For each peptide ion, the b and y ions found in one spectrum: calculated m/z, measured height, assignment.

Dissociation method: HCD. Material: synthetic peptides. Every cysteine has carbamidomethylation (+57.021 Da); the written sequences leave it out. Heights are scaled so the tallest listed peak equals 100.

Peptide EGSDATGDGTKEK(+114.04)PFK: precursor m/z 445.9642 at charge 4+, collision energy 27
147.113 7 y1
187.071 2 b2
274.103 4 b3
294.181 2 y2
350.198 2 y8^3+
388.540 2 y9^3+
389.130 7 b4
391.234 13 y3
407.547 2 y10^3+
441.230 5 y11^3+
445.758 7 y6^2+
460.167 14 b5
496.282 7 y7^2+
524.793 46 y8^2+
551.269 1 y15^3+
582.306 37 y9^2+
610.817 100 y10^2+
633.372 5 y4
661.341 14 y11^2+
696.859 2 y12^2+
762.414 7 y5
890.509 3 y6

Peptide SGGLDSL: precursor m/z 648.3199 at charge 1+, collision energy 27
132.102 6 y1
202.082 16 b3
219.134 6 y2
315.166 41 b4
334.161 16 y3
430.193 100 b5
447.245 6 y4
504.266 9 y5
517.225 56 b6
561.288 3 y6

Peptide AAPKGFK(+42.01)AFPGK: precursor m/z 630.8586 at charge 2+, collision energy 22
143.081 1 b2
147.113 2 y1
301.187 26 y3
368.229 1 b4
425.251 1 b5
448.255 3 y4
519.293 2 y5
559.821 100 y10^2+
595.340 4 y11^2+
689.398 1 y6
742.425 2 b7
813.462 3 b8
836.466 2 y7
893.488 10 y8
960.530 15 b9
1021.583 2 y9
1118.636 3 y10

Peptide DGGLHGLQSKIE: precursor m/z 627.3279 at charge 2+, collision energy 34
148.060 62 y1
173.056 9 b2
230.077 47 b3
261.145 97 y2
343.161 5 b4
389.239 23 y3
389.696 3 b8^2+
433.212 5 b9^2+
456.251 47 y8^2+
476.271 19 y4
480.220 70 b5
497.259 23 b10^2+
512.793 4 y9^2+
537.242 46 b6
541.304 6 y10^2+
553.801 90 b11^2+
569.814 18 y11^2+
604.330 11 y5
650.326 67 b7
717.414 4 y6
774.436 25 y7
778.384 100 b8
865.416 58 b9
911.495 18 y8
993.511 40 b10

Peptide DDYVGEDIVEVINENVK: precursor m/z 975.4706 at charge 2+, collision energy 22
147.113 12 y1
231.061 6 b2
360.224 10 y3
394.124 85 b3
489.267 16 y4
493.193 49 b4
550.214 14 b5
603.310 75 y5
679.257 25 b6
716.394 60 y6
778.912 25 y14^2+
794.284 30 b7
815.462 37 y7
860.444 24 y15^2+
907.368 43 b8
944.505 91 y8
1006.436 38 b9
1043.573 84 y9
1135.479 31 b10
1156.657 15 y10
1234.547 32 b11
1271.684 45 y11
1347.631 20 b12
1400.727 17 y12
1457.748 100 y13
1590.717 7 b14
1803.828 10 b16

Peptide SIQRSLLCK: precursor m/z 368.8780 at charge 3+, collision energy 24
147.113 4 y1
201.123 6 b2
307.143 9 y2
388.726 4 y6^2+
420.228 6 y3
452.755 100 y7^2+
485.283 3 b4
509.297 11 y8^2+
572.315 2 b5
620.344 2 y5